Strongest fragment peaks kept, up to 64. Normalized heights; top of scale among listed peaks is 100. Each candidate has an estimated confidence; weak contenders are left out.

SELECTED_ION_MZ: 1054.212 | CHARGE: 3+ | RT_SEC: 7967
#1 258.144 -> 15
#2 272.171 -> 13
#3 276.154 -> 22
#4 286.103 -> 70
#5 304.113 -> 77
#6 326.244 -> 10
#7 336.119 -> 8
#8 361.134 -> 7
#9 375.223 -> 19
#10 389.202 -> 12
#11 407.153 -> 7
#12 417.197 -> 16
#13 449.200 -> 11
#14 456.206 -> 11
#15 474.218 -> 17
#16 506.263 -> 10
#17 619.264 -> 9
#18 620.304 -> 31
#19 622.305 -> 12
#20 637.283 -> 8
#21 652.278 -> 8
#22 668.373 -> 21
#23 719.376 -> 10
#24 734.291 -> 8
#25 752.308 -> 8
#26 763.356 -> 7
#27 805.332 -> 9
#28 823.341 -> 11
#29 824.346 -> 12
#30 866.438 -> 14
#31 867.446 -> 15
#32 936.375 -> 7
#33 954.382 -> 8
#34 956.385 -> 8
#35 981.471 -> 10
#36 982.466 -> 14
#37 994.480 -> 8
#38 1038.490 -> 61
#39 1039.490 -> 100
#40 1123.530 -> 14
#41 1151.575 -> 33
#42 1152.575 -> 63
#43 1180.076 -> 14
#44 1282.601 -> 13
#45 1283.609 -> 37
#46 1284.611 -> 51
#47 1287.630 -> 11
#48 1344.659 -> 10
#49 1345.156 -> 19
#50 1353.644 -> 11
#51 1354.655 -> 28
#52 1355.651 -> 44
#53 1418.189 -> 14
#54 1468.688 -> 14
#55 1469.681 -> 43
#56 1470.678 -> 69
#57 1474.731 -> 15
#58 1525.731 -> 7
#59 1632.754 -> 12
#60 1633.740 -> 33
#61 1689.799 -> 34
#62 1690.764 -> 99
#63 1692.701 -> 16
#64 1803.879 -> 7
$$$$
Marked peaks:
272.171	y2 +PR
668.373	y6
1283.609	y11
1525.731	y13 +NK
763.356	y13^2+
994.480	y17^2+
1123.530	y19^2+ +EE
1180.076	y20^2+ +L
1344.659	y23^2+ +DTL
1418.189	y24^2+ +F
1474.731	y25^2+ +L
326.244	b3 +IVL
1284.611	y11 isotope
1345.156	y23^2+ isotope
Proposed peptides:
1) IVLFDTLLEEYSVLNKDNQEEPGLEPR 90%
Modifications: none
Formula: C141H222N34O48
Monoisotopic mass: 3159.5976 Da
Matched intensity: 17%
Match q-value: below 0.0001
Protein: CAAX prenyl protease (Zmpste24, G3HCM4)
Location: 277-303
Protein's organism: Cricetulus griseus
Neutral mass: 3159.614 Da

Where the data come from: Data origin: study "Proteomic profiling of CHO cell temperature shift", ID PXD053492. Derived from Cricetulus griseus. Experimental condition: strain: CHO-K1 (monoclonal antibody producing); material: cells; medium: SFM-II; treatment: temperature shift to 31 °C. The protease used was trypsin. Setup: Orbitrap Eclipse, HCD.